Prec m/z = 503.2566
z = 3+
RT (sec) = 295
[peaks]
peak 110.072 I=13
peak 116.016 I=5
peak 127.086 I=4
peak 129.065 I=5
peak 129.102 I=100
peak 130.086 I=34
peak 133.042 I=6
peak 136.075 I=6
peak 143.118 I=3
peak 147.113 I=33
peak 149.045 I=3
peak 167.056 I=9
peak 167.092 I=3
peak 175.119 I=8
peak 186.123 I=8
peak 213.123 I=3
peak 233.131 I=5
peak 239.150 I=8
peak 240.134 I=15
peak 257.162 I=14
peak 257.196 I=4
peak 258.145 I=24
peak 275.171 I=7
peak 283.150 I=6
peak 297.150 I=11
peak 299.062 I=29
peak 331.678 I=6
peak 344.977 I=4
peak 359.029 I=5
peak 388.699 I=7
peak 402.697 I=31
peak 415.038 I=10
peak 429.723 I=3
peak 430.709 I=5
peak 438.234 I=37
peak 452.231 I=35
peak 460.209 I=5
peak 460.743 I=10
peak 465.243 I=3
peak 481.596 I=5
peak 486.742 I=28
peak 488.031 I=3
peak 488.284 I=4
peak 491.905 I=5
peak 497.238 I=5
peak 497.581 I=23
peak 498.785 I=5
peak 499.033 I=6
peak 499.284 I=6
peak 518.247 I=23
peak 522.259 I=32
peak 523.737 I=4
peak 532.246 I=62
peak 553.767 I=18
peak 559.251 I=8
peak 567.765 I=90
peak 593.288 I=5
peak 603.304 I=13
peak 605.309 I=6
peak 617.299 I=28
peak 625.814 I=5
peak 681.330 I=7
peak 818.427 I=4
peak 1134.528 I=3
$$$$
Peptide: GRQH(+57.02)GPNVC(+57.02)AVQK
Match probability: 0.55
Alternative assignments: (+57.02)-GRQHGPNVC(+57.02)AVQK (confidence 0.05)
Observed mass: 1506.748 Da
Fragment ions under the best match:
110.07 → imm H
129.10 → y1-H2O
130.09 → y1-NH3
133.04 → imm C(cam)
147.11 → y1
257.16 → y2-H2O
258.15 → y2-NH3
275.17 → y2
297.15 → b5++
402.70 → b7++
452.23 → b8++
497.58 → p-NH3+++
523.74 → b9-NH3++
532.25 → b9++
559.25 → b10-NH3++
567.77 → b10++
593.29 → b5
605.31 → y5
617.30 → b11++
681.33 → b12++
818.43 → y7
1134.53 → b10

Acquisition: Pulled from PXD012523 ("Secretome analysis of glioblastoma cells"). Organism(s): Homo sapiens. Proteins were cut into peptides with trypsin. Instrument used: Q Exactive. Fragmentation used: HCD.